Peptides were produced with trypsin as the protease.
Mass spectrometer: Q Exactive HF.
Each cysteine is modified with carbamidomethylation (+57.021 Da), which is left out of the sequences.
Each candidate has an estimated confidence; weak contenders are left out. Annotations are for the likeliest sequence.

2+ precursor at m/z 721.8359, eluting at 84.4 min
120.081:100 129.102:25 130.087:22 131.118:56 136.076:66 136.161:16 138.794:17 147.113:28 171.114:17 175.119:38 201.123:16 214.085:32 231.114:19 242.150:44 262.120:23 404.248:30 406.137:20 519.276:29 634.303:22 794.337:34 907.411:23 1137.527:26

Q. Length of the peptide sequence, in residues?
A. The peptide is 12 residues long.

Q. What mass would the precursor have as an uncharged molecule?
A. Take the m/z, subtract 1.00728, multiply what remains by 2, and you get 1441.657 Da.

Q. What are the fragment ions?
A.
ion	m/z
y1 +K	147.113
y4 +GSI	404.248
y5 +D	519.276
y6 +D	634.303
y7 +C	794.337
y8 +L	907.411
b2 +LQ	242.150
y1-H2O	129.102
y1-NH3	130.087
y10-CH4SO	1137.527
internal SI	201.123
Imm-F	120.081

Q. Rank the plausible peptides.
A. LQFM[+15.9949]LCDDGSIK
Confidence: 99%

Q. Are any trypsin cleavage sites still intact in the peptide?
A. None were missed.

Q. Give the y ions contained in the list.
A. y1, y4, y5, y6, y7 and y8.

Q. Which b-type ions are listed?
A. b2.

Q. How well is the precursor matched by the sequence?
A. A theoretical m/z of 721.8363 puts the error at -0.6 ppm.